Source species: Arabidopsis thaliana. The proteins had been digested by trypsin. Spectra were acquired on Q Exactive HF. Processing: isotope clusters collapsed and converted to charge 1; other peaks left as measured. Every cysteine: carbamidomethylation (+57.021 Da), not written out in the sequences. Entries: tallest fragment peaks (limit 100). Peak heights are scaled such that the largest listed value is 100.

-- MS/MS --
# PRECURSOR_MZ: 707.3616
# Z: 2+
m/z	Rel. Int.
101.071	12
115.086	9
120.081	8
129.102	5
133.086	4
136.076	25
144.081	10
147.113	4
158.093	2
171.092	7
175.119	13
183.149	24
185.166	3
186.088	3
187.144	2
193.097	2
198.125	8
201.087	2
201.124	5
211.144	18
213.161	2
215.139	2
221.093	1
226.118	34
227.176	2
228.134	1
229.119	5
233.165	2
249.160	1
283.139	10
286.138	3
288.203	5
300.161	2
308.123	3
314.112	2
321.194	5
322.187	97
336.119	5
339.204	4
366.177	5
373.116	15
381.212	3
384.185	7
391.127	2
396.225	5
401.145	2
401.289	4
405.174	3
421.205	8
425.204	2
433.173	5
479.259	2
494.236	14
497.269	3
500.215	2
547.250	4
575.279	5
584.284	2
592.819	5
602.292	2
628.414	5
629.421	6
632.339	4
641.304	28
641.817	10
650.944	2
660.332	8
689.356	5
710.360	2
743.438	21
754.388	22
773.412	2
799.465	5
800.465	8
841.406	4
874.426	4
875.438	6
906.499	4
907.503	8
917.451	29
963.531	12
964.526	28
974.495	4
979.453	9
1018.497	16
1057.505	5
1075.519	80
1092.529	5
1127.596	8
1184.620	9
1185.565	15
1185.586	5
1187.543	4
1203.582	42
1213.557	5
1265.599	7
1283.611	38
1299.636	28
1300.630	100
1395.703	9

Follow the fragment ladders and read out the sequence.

The precursor has m/z 707.3616 and charge 2+, which gives a neutral mass of 1412.709 Da.

Series: y; read from: C-terminus; start: water plus a proton (19.018):
y1 175.119: +156.101 = R
y2 322.187: +147.068 = F
y4 494.236: +172.049 = tentatively D + G, order unknown
y5 641.304: +147.068 = F
y6 754.388: +113.084 = L/I
y7 917.451: +163.063 = Y
y8 1018.497: +101.046 = T
y9 1075.519: +57.022 = G
y10 1203.582: +128.063 = Q
y11 1300.630: +97.048 = P
Going from the last y ion to the whole peptide (MH+): 113.09 = L/I

We read the b series from the N-terminus, starting from a proton (1.007):
b2 211.144: +210.137 = tentatively L/I + P, order unknown
b3 339.204: +128.060 = Q
b4 396.225: +57.021 = G
b5 497.269: +101.044 = T
b6 660.332: +163.063 = Y
b7 773.412: +113.080 = L/I
b 1092.529: +319.117 = a stretch that the mass alone does not identify
Beyond the last b ion, up to the whole peptide (MH+, less water): 303.18 = tentatively F + R, order unknown

Sequence with mass gaps: LPQGTYLF[172.049 Da]FR. Any L could be I.

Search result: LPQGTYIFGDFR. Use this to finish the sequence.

Gap 172.049 -> GD (172.048)
Total: 1412.709 Da calculated, 1412.709 Da from the precursor.

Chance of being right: 99%
Labelled peaks: y1 = 175.119; y2 = 322.187; y4 = 494.236; y5 = 641.304; y6 = 754.388; y7 = 917.451; y8 = 1018.497; y9 = 1075.519; y10 = 1203.582; y10^2 = 602.292; y11 = 1300.630; b2 = 211.144; b3 = 339.204; b4 = 396.225; b5 = 497.269; b6 = 660.332; b7 = 773.412; b10 = 1092.529; y1-NH3 = 158.093; y9-H2O = 1057.505; y10-H2O = 1185.565; y11-NH3 = 1283.611; y11-H2O^2 = 641.817; b3-H2O = 321.194; b5-H2O = 479.259; a2 = 183.149; a6 = 632.339; internal QG = 186.088; internal PQ-CO = 198.125; internal PQ = 226.118; internal PQG = 283.139; internal PQGT = 384.185; internal PQGTY = 547.250; imm Q = 101.071; imm F = 120.081; imm Y = 136.076